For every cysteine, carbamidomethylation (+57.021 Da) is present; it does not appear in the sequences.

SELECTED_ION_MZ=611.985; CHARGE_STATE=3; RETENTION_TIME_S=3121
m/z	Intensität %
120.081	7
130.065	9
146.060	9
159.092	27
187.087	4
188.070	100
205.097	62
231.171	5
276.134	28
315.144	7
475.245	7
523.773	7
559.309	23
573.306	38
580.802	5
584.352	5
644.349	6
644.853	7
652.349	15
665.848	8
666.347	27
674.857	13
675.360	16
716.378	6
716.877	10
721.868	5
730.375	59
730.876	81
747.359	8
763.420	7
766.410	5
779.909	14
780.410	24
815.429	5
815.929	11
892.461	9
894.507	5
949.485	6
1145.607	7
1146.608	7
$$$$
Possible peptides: {"IADLRGHEGPVWQVAW": "near certain, 99%"}
PTMs: none; Formula: C85H124N24O22; Monoisotopic mass: 1832.9322 Da; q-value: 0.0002; Source protein: Protein SEC13 homolog (SEC13, P55735); Location: 50-65; Protein's organism: Homo sapiens; Residues the ladder does not order: I1-H7
Ions assigned: 159.092 is immonium W | 187.087 is y1-H2O | 205.097 is y1 | 276.134 is y2 | 315.144 is int WQ | 475.245 is b9++ | 523.773 is b10++ | 573.306 is b11++ | 666.347 is b12++ | 721.868 is b13-NH3++ | 730.375 is b13++ | 730.876 is b13++ isotope | 763.420 is b7 | 779.909 is b14++ | 780.410 is b14++ isotope | 815.429 is b15++ | 892.461 is b8 | 949.485 is b9 | 1145.607 is b11 | 1146.608 is b11 isotope

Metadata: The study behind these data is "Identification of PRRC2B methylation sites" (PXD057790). Material from Homo sapiens was analysed. Sample details: strain: HEK 293T; extract: chymotrypsin digest. Digestion enzyme: chymotrypsin. Peptides were fragmented with HCD and the spectra were recorded on Q Exactive.